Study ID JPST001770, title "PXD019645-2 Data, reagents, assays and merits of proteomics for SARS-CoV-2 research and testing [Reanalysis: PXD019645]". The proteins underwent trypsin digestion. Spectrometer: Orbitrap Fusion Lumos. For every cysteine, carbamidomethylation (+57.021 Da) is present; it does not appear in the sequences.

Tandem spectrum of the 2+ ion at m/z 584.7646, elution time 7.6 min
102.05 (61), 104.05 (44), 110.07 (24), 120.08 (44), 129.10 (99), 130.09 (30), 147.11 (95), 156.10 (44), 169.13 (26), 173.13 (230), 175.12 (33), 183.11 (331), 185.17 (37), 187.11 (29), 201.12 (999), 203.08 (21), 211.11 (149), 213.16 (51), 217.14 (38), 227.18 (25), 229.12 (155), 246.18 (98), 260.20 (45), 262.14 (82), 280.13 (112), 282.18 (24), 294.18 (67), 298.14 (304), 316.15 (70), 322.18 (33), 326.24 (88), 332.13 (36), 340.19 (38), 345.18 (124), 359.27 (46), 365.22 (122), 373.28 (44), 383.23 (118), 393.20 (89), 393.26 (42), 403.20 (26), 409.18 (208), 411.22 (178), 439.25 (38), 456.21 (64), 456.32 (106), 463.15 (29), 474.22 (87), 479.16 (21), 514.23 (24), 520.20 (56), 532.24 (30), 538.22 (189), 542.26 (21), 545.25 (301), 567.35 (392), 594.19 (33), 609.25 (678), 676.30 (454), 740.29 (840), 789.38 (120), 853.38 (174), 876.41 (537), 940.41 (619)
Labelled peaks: a2 201.12, y6 740.29, y5 609.25, y8 940.41, y8-CH4SO 876.41, y6-CH4SO 676.30, b3-H2O 298.14, y5-CH4SO 545.25, y3 409.18, y4 538.22, b4-H2O 411.22, y7 853.38, b2 229.12, b2-H2O 211.11, y3-CH4SO 345.18, y7-CH4SO 789.38, y1-H2O 129.10, y1 147.11, y4-CH4SO 474.22, y2 262.14, b3 316.15, a1 102.05, y4-H2O 520.20, immonium M 104.05, int. MAE 332.13, y1-NH3 130.09, int. VS 187.11, int. AEM(+15.99)D 463.15, int. SLMA 403.20, int. MA 203.08, int. MAEM(+15.99) 479.16, b5-H2O 542.26
Best candidate: EVSLMAEM(+15.99)DK, confident, 99%
Error: -0.4 ppm
Share of listed intensity explained: 73%
Bonds covered: 8 of 9
Precursor neutral mass: 1167.515 Da
Order taken from the database: E1-V2